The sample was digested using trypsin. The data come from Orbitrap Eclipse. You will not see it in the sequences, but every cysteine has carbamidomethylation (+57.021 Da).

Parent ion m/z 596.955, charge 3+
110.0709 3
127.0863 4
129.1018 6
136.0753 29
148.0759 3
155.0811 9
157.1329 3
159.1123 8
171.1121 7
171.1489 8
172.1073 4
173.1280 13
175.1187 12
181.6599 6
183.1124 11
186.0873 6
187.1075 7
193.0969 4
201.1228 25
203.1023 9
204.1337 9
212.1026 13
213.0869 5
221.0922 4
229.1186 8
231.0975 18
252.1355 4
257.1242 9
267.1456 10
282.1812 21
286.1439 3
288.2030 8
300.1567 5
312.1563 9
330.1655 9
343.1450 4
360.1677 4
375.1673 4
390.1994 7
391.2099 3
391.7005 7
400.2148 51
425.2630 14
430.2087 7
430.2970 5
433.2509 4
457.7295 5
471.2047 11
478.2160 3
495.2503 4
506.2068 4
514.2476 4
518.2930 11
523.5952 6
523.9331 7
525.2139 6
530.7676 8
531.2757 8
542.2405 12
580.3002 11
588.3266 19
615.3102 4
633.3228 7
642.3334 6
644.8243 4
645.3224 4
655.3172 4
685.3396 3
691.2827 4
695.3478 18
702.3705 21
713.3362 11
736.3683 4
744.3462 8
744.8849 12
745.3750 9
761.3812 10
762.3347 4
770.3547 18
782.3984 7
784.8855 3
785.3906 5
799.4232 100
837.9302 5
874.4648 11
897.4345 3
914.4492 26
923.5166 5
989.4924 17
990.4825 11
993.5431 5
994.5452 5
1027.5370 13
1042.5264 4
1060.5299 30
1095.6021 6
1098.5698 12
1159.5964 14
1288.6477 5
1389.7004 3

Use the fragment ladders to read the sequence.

From precursor m/z 596.955 and charge 3+, the neutral mass comes to 1787.843 Da.

The y-ion series, read from the C-terminus, with a start of 19.018 (water plus a proton):
y1 175.1187: +156.1009 = R
y2 288.2030: +113.0843 = L/I
y3 425.2630: +137.0600 = H
y4 588.3266: +163.0636 = Y
y5 702.3705: +114.0439 = N
y6 799.4232: +97.0527 = P
y7 914.4492: +115.0260 = D
y8 1027.5370: +113.0878 = L/I
y9 1098.5698: +71.0328 = A
How far from the last y ion to MH+? 690.28 = a gap, left open

The b-ion series, read from the N-terminus, with a start of 1.007 (one proton):
b2 221.0922: +220.0849 = a mass that would fit G + Y
b4 375.1673: +154.0751 = a mass that would fit G + P
b5 506.2068: +131.0395 = M
b7 691.2827: +185.0759 = a mass that would fit A + N, or G + Q
b8 762.3347: +71.0520 = A

Result: {220.0849}{154.0751}M{185.0759}ALDPNYHLR, incomplete where a mass is shown. Read L as L or I.

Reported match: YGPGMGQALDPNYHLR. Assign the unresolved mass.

220.0849: YG, 220.085 by calculation
154.0751: PG, 154.074 by calculation
185.0759: GQ, 185.080 by calculation
Its calculated mass is 1787.841 Da, and the precursor gives 1787.843.

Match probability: 0.99
Ion assignments:
  175.1187 y1
  288.2030 y2
  425.2630 y3
  588.3266 y4
  702.3705 y5
  799.4232 y6
  400.2148 y6++
  914.4492 y7
  457.7295 y7++
  1027.5370 y8
  1098.5698 y9
  642.3334 y11++
  736.3683 y13++
  784.8855 y14++
  523.5952 y14+++
  221.0922 b2
  375.1673 b4
  506.2068 b5
  691.2827 b7
  762.3347 b8
  685.3396 y5-NH3
  782.3984 y6-NH3
  391.7005 y6-NH3++
  897.4345 y7-NH3
  633.3228 y11-H2O++
  193.0969 a2
  478.2160 a5
  212.1026 int. GPG
  257.1242 int. GQA
  300.1567 int. ALD
  343.1450 int. GPGM
  471.2047 int. PGMGQ
  542.2405 int. PGMGQA
  110.0709 imm. H
  136.0753 imm. Y
  523.9331 y14+++ isotope
  785.3906 y14++ isotope
Apparently also in the isolation window: LSVVTEVADIQDKGEGK, charge 3, m/z 596.65; its peaks: b2 201.1228, y2 204.1337, y4 390.1994, y5 518.2930, y7 761.3812, y8 874.4648, y9 989.4924, y10 1060.5299, y11 1159.5964, y12 1288.6477